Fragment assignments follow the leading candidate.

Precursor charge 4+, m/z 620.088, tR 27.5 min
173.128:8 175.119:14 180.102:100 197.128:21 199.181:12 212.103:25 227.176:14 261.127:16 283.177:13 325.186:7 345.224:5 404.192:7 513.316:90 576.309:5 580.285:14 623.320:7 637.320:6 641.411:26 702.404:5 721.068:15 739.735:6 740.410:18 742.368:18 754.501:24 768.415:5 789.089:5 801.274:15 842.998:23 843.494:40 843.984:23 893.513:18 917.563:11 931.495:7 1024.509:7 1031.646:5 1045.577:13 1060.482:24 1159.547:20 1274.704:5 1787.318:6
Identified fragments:
- y1, 175.119
- y4, 513.316
- y5, 641.411
- y6, 754.501
- y7, 917.563
- y10, 1274.704
- y14^2+, 842.998
- y15^2+, 893.513
- y19^3+, 739.735
- b2, 261.127
- b20^3+, 768.415
- b2-CH4SO, 197.128
- internal PGK, 283.177
- y14^2+ M+1, 843.494
Possible peptides:
1. IM[Oxidation]GPNYTPGKKEDLYLKPIQR (confidence 0.90)
Formula: C112H181N29O32S
Share of listed intensity explained: 44%
Cleavages seen: 9 of 20
Species: Mus musculus
Neutral mass: 2476.323 Da
Order not shown by the fragments: I1-M2, G3-Y6, P8-K11, E12-L14, P18-Q20

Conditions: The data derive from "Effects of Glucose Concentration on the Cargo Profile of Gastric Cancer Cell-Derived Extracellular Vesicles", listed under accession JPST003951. The sample under study is from Mus musculus. Conditions of this sample: strain: GAN-KP gastric cancer cells; material: extracellular vesicles from conditioned medium. Digestion: trypsin. Instrument of acquisition: Q Exactive.